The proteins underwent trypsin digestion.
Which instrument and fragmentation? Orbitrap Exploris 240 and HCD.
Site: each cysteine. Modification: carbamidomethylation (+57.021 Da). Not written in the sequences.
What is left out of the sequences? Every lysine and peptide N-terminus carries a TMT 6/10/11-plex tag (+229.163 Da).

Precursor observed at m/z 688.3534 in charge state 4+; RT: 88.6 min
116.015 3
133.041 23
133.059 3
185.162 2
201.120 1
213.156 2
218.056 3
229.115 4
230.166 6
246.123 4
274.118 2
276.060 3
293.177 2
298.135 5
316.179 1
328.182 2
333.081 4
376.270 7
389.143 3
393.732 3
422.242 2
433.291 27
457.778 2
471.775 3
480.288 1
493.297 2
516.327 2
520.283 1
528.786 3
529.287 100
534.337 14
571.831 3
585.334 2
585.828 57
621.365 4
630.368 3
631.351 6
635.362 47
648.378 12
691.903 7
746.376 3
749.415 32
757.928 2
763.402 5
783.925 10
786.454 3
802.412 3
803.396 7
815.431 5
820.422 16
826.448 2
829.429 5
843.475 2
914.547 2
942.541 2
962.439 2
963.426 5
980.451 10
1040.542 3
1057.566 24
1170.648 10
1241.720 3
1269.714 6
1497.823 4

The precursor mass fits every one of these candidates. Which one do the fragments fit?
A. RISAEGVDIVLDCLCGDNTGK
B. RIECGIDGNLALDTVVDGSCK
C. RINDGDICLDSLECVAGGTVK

A, that is, RISAEGVDIVLDCLCGDNTGK.

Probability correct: 0.99
Peak assignments:
529.287  b8++
585.828  b9++
635.362  b10++
749.415  b12++
433.291  y2
1057.566  b8
133.041  immonium C(cam)
820.422  y6
534.337  y3
648.378  y4
980.451  y7
1170.648  b9
691.903  b11++
376.270  y1
803.396  y6-NH3
230.166  tag ion
1269.714  b10
631.351  y4-NH3
963.426  y7-NH3
763.402  y5
829.429  b13++
333.081  int CGD
1497.823  b12
229.115  int DI
246.123  int CL-CO
276.060  int DC
746.376  y5-NH3
389.143  int LDC
1241.720  a10
471.775  b7++
393.732  b5++
802.412  y6-H2O
1040.542  b8-NH3
630.368  y4-H2O
218.056  int CG
786.454  b5
962.439  y7-H2O
328.182  int VDI
942.541  b7
843.475  b6
213.156  int IV
422.242  b6++
274.118  int CL
185.162  int IV-CO
914.547  a7
516.327  y3-H2O
826.448  b6-NH3
201.120  int IS
520.283  b8-H2O++
316.179  y4-NH3++